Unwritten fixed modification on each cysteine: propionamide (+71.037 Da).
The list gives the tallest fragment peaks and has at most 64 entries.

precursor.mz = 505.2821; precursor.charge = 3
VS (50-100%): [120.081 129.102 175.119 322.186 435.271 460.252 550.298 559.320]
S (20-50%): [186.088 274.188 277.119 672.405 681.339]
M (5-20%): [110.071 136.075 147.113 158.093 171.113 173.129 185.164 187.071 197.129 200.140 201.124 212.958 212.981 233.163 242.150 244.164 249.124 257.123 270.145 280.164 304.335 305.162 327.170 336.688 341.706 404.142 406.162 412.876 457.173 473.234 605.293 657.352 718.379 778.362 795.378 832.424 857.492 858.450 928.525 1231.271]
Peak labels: 158.093 [y1-NH3]; 175.119 [y1]; 242.150 [int GLA]; 257.123 [int AGQ]; 270.145 [b3-H2O]; 274.188 [y2]; 280.164 [y5^2]; 460.252 [y4]; 473.234 [b5]; 559.320 [y5]; 657.352 [b7]; 672.405 [y6]; 857.492 [y8]; 928.525 [y9]
Proposed sequence: SSLQGLAGQIVGEVR (99%)
PTMs: none
Monoisotopic mass: 1512.8260 Da
Source protein: Regulator of microtubule dynamics protein 3 (RMDN3, Q1JQC5)
Residues: 112-126
Species: Bos taurus
Order taken from the database: S1-G5, G8-Q9, G12-E13
Likely interfering peptide: AKFEELNMDLFR (3+, m/z 504.92): 200.140 [b2]; 322.186 [y2]; 435.271 [y3]; 550.298 [y4]; 605.293 [b5]; 681.339 [y5]; 718.379 [b6]; 795.378 [y6]; 832.424 [b7]

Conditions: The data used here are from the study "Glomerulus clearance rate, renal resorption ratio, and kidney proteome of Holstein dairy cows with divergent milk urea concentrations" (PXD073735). The sample originates from Bos taurus. Recorded for this sample: strain: German Holstein; material: kidney cortex and medulla; medium: total mixed ration, 15% crude protein. The peptides result from digestion with trypsin. The experiment used Q Exactive HF as its mass spectrometer.